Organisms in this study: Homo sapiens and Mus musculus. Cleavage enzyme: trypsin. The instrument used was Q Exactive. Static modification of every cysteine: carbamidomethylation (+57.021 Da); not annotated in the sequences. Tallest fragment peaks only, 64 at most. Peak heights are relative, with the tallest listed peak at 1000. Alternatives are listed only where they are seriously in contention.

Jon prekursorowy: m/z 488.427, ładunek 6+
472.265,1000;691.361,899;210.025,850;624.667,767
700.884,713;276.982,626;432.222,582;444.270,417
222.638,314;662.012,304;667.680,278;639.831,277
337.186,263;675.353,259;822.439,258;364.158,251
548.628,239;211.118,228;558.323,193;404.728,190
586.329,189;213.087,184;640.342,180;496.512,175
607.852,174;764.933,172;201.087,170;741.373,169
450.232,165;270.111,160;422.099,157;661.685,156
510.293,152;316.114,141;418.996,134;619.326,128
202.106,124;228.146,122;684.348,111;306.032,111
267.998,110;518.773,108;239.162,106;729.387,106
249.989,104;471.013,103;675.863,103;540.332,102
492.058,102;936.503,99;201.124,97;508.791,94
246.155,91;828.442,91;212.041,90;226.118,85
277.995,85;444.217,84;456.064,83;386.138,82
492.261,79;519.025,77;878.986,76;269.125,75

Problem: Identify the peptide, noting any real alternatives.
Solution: ARPFPDGLAEDIDKGEVSARQELKQR
Reliability: 99%

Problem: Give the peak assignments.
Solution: 472.27 b4; 691.36 y18+++; 624.67 y16+++; 700.88 y12++; 444.27 a4; 667.68 y17+++; 822.44 y14++; 548.63 y14+++; 211.12 b2-NH3; 558.32 y9++; 586.33 y15+++; 213.09 int. PD; 607.85 y10++; 764.93 y13++; 201.09 int. AE; 741.37 b7; 510.29 y13+++; 316.11 int. AED; 228.15 b2; 684.35 b6; 518.77 b10-H2O++; 936.50 y16++; 878.99 y15++

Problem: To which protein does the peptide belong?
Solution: Elongation factor 2 (EEF2, P13639, Homo sapiens), residues 606 to 631.

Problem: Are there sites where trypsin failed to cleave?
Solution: Uncut after K14, R20 and K24; total 3.

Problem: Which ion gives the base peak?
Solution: You are looking at b4 at m/z 472.265, which corresponds to the first 4 residues (ARPF), charge 1+.

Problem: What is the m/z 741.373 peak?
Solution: m/z 741.373 corresponds to b7, i.e. the first 7 residues (ARPFPDG), charge 1+.